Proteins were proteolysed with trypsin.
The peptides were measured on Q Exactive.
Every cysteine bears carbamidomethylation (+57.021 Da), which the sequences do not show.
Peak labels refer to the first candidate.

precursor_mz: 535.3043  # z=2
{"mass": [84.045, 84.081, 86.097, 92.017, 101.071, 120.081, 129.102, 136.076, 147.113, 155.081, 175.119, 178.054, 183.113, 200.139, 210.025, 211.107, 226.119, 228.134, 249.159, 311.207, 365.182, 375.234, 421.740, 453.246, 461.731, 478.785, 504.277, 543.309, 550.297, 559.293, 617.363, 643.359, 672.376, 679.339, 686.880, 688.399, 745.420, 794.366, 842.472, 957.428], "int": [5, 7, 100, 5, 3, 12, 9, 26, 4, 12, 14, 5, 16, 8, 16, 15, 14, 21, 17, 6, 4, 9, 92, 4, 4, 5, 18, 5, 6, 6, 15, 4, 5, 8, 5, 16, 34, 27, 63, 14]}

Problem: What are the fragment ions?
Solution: 175.119 -> y1 +R | 375.234 -> y3 +SI | 504.277 -> y4 +E | 617.363 -> y5 +I | 688.399 -> y6 +A | 745.420 -> y7 +G | 842.472 -> y8 +P | 421.740 -> y8++ | 228.134 -> b2 +LN | 453.246 -> b5 +PGA | 211.107 -> b2-NH3 | 365.182 -> b4-NH3 | 200.139 -> a2 | 155.081 -> internal PG | 226.119 -> internal PGA | 84.045 -> imm. E-H2O | 86.097 -> imm. L/I

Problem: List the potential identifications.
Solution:
#1 LNPGAIESIR | 99%

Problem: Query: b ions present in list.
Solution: b2 and b5.

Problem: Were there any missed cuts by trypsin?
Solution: No site was missed.

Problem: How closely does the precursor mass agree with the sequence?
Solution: The calculated m/z is 535.3037, so the error is +1.2 ppm.

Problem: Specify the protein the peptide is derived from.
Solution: Lethal(2) giant larvae protein (l(2)gl, P08111), residues 182 to 191.